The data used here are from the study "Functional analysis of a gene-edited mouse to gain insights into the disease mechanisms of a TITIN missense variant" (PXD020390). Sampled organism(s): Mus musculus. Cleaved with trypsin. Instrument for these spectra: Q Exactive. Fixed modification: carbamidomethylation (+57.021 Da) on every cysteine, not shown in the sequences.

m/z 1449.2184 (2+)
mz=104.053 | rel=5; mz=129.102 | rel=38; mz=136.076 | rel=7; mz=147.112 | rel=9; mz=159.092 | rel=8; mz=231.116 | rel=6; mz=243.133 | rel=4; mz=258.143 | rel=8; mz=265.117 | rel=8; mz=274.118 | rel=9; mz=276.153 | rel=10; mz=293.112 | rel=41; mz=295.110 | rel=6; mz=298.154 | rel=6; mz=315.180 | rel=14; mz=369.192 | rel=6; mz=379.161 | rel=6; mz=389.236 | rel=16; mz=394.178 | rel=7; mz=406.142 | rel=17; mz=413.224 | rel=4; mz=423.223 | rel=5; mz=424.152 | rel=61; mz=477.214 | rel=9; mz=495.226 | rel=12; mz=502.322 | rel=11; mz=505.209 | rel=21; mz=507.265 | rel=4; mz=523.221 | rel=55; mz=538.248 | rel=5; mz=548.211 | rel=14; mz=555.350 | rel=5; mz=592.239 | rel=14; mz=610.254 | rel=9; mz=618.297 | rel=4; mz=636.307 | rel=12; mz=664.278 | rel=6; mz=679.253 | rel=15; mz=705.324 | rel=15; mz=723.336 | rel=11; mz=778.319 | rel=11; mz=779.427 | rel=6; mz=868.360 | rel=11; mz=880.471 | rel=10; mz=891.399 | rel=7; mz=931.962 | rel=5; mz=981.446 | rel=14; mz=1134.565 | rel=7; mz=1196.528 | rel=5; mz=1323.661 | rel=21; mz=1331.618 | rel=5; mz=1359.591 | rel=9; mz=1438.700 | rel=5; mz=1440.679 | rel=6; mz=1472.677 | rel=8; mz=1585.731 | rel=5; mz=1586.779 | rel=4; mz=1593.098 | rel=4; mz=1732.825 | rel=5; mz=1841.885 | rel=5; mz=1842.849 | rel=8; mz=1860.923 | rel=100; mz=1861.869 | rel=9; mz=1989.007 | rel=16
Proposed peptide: EYMVISWKPPLDDGGSEITNYIIEK, probability 0.99
PTMs: none; Monoisotopic mass: 2896.4205 Da; Precursor error: +0.6 ppm; Matched intensity: 75%; Cleavages seen: 16 of 24; Protein match: Titin (Ttn, A2ASS6); Location: 18716-18740; Species: Mus musculus; Measured neutral mass: 2896.422 Da
Annotated peaks: 104.053 -> immonium M | 129.102 -> y1-18 | 136.076 -> immonium Y | 147.112 -> y1 | 159.092 -> immonium W | 231.116 -> int MV | 243.133 -> int EI | 258.143 -> y2-18 | 265.117 -> a2 | 274.118 -> int SW | 276.153 -> y2 | 293.112 -> b2 | 295.110 -> int YM | 315.180 -> int WK | 379.161 -> int TNY | 389.236 -> y3 | 394.178 -> int YMV | 406.142 -> b3-18 | 423.223 -> int PPLD | 424.152 -> b3 | 495.226 -> a4 | 502.322 -> y4 | 505.209 -> b4-18 | 507.265 -> int YMVI | 523.221 -> b4 | 538.248 -> int PPLDD | 618.297 -> b5-18 | 636.307 -> b5 | 705.324 -> b6-18 | 723.336 -> b6 | 779.427 -> y6 | 880.471 -> y7 | 891.399 -> b7-18 | 1134.565 -> b9 | 1323.661 -> y12 | 1438.700 -> y13 | 1860.923 -> y17 | 1989.007 -> y18